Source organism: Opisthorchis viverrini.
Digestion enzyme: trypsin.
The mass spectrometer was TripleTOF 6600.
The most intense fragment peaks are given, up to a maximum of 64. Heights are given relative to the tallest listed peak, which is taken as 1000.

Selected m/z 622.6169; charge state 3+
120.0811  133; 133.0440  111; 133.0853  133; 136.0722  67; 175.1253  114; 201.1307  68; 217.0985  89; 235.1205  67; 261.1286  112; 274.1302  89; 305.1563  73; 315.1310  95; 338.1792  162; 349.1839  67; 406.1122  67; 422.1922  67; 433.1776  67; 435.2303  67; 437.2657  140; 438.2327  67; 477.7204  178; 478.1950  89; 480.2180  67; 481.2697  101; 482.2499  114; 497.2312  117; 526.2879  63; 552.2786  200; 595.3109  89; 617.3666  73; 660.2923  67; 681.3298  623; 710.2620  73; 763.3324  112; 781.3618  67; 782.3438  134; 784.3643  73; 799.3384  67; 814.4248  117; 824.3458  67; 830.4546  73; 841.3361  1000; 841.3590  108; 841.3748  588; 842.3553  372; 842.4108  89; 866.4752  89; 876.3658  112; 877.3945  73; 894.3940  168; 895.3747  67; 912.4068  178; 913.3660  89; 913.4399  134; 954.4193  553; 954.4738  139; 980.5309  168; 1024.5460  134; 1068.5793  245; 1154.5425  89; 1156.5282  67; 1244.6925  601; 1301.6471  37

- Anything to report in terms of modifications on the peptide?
  Yes. Modification entry: carbamidomethylation on C11.

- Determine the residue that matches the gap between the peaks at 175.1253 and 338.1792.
  The residue mass of tyrosine (Y) is 163.0633, which matches the gap of 163.0539.

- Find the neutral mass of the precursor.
  The value is 1864.829 Da, the product of (m/z − 1.00728) and 3.

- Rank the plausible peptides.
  {"AGGEYSFSLLC[+57.0215]EDVYR": 0.99}

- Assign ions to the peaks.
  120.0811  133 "immonium F"; 133.0440  111 "immonium C(cam)"; 133.0853  133 "n/a"; 136.0722  67 "n/a"; 175.1253  114 "y1"; 201.1307  68 "n/a"; 217.0985  89 "n/a"; 235.1205  67 "n/a"; 261.1286  112 "n/a"; 274.1302  89 "n/a"; 305.1563  73 "n/a"; 315.1310  95 "b4"; 338.1792  162 "y2"; 349.1839  67 "n/a"; 406.1122  67 "n/a"; 422.1922  67 "n/a"; 433.1776  67 "n/a"; 435.2303  67 "int(SFSL)"; 437.2657  140 "y3"; 438.2327  67 "n/a"; 477.7204  178 "y7(2+)"; 478.1950  89 "b5"; 480.2180  67 "n/a"; 481.2697  101 "n/a"; 482.2499  114 "n/a"; 497.2312  117 "n/a"; 526.2879  63 "n/a"; 552.2786  200 "y4"; 595.3109  89 "n/a"; 617.3666  73 "n/a"; 660.2923  67 "n/a"; 681.3298  623 "y5"; 710.2620  73 "n/a"; 763.3324  112 "n/a"; 781.3618  67 "n/a"; 782.3438  134 "n/a"; 784.3643  73 "n/a"; 799.3384  67 "b8"; 814.4248  117 "n/a"; 824.3458  67 "y6-NH3"; 830.4546  73 "n/a"; 841.3361  1000 "n/a"; 841.3590  108 "y6"; 841.3748  588 "n/a"; 842.3553  372 "n/a"; 842.4108  89 "n/a"; 866.4752  89 "n/a"; 876.3658  112 "n/a"; 877.3945  73 "n/a"; 894.3940  168 "b9-H2O"; 895.3747  67 "n/a"; 912.4068  178 "b9"; 913.3660  89 "n/a"; 913.4399  134 "n/a"; 954.4193  553 "y7"; 954.4738  139 "n/a"; 980.5309  168 "n/a"; 1024.5460  134 "n/a"; 1068.5793  245 "n/a"; 1154.5425  89 "y9"; 1156.5282  67 "n/a"; 1244.6925  601 "n/a"; 1301.6471  37 "y10"

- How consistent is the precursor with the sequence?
  The calculated m/z comes out at 622.6173, for an error of -0.7 ppm.

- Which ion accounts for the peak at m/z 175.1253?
  m/z 175.1253 represents y1, namely the last residue (R), charge 1+.